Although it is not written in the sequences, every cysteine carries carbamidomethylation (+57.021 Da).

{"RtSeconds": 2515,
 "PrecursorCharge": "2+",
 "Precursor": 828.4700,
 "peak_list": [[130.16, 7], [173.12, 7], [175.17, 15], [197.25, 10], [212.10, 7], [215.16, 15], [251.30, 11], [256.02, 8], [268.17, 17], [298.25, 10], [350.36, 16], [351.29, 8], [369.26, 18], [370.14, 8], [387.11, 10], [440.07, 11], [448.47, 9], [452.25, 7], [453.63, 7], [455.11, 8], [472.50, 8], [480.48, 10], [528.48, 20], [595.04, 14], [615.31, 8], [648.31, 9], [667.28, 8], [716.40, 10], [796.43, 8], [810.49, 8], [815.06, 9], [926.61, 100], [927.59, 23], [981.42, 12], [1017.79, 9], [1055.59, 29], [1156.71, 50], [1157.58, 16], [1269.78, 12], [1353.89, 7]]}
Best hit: LTATLTEPLTSPAGKR
Conf.: 99%
Other candidates: none in contention
Calculated monoisotopic mass: 1654.9254 Da
Error: +0.0 ppm
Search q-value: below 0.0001
Residues the ladder does not order: L1-T2, A3-T4, P8-L9, S11-K15
Annotation: y1 at 175.17 | b2-H2O at 197.25 | b2 at 215.16 | b3-H2O at 268.17 | b4-H2O at 369.26 | a5 at 472.50 | y5 or y10++ at 528.48 | y6 at 615.31 | y7 at 716.40 | y9 at 926.61 | y9 isotope at 927.59 | y10 at 1055.59 | y11 at 1156.71 | y11 isotope at 1157.58 | y12 at 1269.78

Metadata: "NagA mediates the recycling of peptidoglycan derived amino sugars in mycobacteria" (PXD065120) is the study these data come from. Organism of origin: Mycolicibacterium smegmatis. The sample: material: whole cells; medium: Middlebrook 7H9; time: mid-exponential phase (OD600 0.8); genotype: wild type. For digestion, trypsin was used. Spectra from Orbitrap Fusion. The fragment scans are low resolution (about ±0.5 m/z).